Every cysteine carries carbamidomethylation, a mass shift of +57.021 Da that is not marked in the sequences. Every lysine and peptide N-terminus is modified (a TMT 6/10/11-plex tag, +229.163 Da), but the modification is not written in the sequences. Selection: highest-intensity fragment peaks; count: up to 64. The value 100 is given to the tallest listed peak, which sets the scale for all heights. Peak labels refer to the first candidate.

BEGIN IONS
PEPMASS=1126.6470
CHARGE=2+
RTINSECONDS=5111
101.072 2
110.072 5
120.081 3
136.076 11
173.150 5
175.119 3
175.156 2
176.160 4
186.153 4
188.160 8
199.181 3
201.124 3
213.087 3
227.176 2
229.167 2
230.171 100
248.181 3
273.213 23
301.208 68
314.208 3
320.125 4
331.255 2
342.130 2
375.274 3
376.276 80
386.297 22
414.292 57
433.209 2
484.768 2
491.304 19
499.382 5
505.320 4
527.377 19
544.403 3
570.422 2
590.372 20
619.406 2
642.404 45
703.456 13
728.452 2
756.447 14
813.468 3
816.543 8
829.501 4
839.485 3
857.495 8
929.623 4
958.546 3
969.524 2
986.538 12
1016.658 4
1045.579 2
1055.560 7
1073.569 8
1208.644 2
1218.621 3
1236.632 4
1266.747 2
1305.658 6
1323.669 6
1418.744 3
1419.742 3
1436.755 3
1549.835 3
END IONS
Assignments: y1 +K (376.276), y2 +D (491.304), y3 +V (590.372), y4 +I (703.456), y5 +L (816.543), y6 +L (929.623), y7 +S (1016.658), y9 +SY (1266.747), b1 +A (301.208), b2 +I (414.292), b3 +I (527.377), b4 +D (642.404), b5 +N (756.447), b6 +T (857.495), b7 +E (986.538), b8 +S (1073.569), b9 +Y (1236.632), b10 +S (1323.669), b11 +L (1436.755), b12 +L (1549.835), b6-H2O (839.485), b8-H2O (1055.560), b9-H2O (1218.621), b10-H2O (1305.658), b11-H2O (1418.744), a1 (273.213), a2 (386.297), a3 (499.382), a5 (728.452), a6 (829.501), a7 (958.546), a8 (1045.579), a9 (1208.644), int. II-CO (199.181), int. SL (201.124), int. II (227.176), int. SLL (314.208), imm. Y (136.076), tag ion (230.171), b11-H2O 13C (1419.742)
ID: AIIDNTESYSLLIVDK (0.99)
Elemental formula: C96[13C]8H172N20[15N]2O32
Monoisotopic mass: 2251.2717 Da
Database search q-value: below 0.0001
Measured neutral mass: 2251.279 Da
Order not shown by the fragments: none

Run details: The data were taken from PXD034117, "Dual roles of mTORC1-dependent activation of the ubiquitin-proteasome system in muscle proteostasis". Biological source: Mus musculus. The sample: material: skeletal muscle. The digest was prepared with trypsin. Acquired on Q Exactive HF.